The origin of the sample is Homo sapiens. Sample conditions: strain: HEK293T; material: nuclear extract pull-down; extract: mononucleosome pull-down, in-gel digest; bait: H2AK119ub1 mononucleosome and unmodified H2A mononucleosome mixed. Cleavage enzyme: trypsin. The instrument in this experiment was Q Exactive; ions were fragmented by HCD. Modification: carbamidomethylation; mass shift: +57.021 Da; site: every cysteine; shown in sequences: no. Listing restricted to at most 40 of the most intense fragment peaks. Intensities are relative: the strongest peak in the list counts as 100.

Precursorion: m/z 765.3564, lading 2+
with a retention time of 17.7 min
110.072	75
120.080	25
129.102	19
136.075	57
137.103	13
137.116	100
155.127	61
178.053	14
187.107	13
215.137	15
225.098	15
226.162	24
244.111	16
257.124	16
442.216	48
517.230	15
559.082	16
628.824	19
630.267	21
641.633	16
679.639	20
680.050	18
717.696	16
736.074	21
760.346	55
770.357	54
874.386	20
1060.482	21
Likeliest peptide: FANHSVNPNCYAK(+8.01), strong
Modified residues: a heavy SILAC label on K13
Intensity explained: 63%
Bond coverage: 5 of 12
Precursor neutral mass: 1528.698 Da
Order taken from the database: F1-H4, S5-V6, P8-Y11
Peak assignments: [(110.072, "imm. H"), (120.080, "imm. F"), (136.075, "imm. Y"), (137.116, "y1-18"), (155.127, "y1"), (187.107, "int. SV"), (225.098, "int. HS"), (226.162, "y2"), (760.346, "y6"), (770.357, "b7"), (874.386, "y7"), (1060.482, "y9")]